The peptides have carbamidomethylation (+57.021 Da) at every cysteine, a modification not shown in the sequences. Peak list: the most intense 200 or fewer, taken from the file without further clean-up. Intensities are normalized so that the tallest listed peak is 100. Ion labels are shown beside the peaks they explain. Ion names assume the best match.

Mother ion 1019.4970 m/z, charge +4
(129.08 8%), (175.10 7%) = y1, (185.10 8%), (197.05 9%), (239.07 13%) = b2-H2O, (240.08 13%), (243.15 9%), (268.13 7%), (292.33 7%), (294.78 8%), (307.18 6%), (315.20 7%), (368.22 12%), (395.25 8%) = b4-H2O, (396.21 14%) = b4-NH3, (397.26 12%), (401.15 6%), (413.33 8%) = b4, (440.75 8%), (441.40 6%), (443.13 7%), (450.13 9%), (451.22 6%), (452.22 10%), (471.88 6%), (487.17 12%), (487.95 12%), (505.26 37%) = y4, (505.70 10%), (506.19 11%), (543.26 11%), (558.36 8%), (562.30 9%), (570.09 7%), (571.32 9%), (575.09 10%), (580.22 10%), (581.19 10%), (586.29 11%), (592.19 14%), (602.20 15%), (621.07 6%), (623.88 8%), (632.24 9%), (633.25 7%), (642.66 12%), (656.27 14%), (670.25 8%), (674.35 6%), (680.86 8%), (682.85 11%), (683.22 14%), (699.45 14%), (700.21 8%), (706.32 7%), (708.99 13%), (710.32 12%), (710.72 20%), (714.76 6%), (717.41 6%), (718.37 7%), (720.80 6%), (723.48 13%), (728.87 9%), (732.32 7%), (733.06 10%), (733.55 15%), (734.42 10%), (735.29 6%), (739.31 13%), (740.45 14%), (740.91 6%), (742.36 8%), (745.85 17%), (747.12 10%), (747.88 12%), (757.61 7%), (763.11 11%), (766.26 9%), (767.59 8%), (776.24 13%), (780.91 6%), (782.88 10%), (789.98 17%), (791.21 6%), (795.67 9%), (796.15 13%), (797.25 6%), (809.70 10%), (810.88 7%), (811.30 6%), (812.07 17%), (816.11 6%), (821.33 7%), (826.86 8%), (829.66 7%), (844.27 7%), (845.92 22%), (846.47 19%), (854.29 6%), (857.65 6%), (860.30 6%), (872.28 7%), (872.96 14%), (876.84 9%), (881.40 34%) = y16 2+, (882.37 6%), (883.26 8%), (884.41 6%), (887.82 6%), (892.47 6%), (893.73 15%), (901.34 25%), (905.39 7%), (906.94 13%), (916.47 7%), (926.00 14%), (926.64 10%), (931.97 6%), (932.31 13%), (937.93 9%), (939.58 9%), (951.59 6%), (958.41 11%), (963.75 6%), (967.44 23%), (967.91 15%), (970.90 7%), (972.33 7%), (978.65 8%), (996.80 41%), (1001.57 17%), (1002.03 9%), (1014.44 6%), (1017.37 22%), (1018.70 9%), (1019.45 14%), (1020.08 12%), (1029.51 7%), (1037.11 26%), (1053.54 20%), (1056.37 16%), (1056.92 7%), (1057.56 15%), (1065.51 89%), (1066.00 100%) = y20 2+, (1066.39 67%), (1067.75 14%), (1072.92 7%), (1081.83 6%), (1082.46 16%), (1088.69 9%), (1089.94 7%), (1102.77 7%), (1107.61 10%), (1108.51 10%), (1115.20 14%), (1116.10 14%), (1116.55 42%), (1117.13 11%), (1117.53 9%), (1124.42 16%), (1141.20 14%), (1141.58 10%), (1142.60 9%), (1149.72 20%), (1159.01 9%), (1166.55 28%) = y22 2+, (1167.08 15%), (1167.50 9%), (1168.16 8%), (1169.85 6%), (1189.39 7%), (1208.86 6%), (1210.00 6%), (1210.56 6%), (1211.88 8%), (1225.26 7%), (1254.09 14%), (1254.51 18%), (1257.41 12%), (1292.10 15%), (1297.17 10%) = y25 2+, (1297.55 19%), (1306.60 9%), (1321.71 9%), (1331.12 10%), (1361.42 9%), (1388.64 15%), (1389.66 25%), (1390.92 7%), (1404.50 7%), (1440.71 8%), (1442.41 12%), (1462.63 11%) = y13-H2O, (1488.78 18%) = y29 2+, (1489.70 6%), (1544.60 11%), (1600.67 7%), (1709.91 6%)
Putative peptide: QQGVTTLNKEPANTSSSTTPVATAPISTATENQEN(+0.98)SSRR (about even); or QQGVTTLNKEPANTSSSTTPVATAPISTATEN(+0.98)QENSSRR (less likely); or QQGVTTLNKEPANTSSSTTPVATAPISTATENQ(+0.98)ENSSRR (less likely)

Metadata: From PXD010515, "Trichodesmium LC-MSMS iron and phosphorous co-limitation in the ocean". Species: Trichodesmium erythraeum IMS101. Sample conditions: strain: IMS101. The enzyme used for digestion was trypsin. Mass spectrometer: Orbitrap Fusion. Fragment m/z values are accurate only to about 0.5.